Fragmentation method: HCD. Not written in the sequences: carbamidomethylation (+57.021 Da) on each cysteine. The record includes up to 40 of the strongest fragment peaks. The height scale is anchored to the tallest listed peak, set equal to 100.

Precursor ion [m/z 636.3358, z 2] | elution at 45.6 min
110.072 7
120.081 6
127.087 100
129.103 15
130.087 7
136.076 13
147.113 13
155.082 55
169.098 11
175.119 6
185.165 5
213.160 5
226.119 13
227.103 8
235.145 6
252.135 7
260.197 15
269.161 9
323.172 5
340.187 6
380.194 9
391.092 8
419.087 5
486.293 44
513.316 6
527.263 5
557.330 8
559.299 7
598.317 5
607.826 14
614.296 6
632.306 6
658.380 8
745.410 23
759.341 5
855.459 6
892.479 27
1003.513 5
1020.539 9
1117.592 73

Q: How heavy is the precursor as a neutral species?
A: 1270.657 Da, from (m/z − 1.00728) × 2.

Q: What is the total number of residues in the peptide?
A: 12 residues long.

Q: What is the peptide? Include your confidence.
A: GPPQFSTAPEIK (almost certain, 99%)

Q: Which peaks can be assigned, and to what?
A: [(127.087, "a2"), (1117.592, "y10"), (155.082, "b2"), (486.293, "y4"), (892.479, "y8"), (745.410, "y7"), (129.103, "y1-H2O"), (260.197, "y2"), (607.826, "y11^2"), (226.119, "internal PQ"), (147.113, "y1"), (169.098, "internal AP"), (380.194, "b4"), (1020.539, "y9"), (227.103, "internal PE"), (557.330, "y5"), (658.380, "y6"), (559.299, "y10^2"), (130.087, "y1-NH3"), (252.135, "b3"), (120.081, "F immonium"), (614.296, "b6"), (632.306, "internal PQFSTA"), (340.187, "internal PEI"), (527.263, "b5"), (1003.513, "y9-NH3"), (323.172, "internal PPQ")]